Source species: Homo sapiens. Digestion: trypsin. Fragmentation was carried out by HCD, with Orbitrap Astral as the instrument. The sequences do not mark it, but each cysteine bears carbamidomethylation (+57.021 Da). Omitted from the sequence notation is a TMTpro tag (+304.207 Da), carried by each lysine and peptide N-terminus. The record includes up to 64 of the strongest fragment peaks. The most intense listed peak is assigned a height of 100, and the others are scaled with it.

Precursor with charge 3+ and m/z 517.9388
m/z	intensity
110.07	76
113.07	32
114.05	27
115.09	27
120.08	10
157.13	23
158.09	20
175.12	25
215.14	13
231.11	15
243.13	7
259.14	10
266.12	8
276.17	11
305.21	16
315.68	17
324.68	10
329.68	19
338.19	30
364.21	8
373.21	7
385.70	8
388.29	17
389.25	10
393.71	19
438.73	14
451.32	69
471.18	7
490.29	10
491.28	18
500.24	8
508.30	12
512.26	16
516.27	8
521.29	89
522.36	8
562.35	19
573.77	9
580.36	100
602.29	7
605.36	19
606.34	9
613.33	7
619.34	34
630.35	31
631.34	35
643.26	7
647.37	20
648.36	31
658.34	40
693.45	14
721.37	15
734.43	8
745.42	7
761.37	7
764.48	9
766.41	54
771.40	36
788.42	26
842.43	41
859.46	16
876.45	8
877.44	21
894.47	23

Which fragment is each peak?
y1 +R at 175.12; y2 +T at 276.17; y3 +L at 389.25; y5 +TE at 619.34; y6 +F at 766.41; y7 +Q at 894.47; y8 2+ +H at 516.27; b2 +TD at 521.29; b3 +H at 658.34; b3 2+ at 329.68; b4 2+ +Q at 393.71; y1-NH3 at 158.09; y2-NH3 at 259.14; y7-H2O at 876.45; y7-NH3 at 877.44; y7-H2O 2+ at 438.73; a3 at 630.35; p-NH3 3+ at 512.26; immonium H at 110.07; immonium F at 120.08; cleaved tag at 305.21

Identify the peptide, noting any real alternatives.
TDHQFTELTR
Conf.: 99%
Could also be: -

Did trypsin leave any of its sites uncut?
No, none.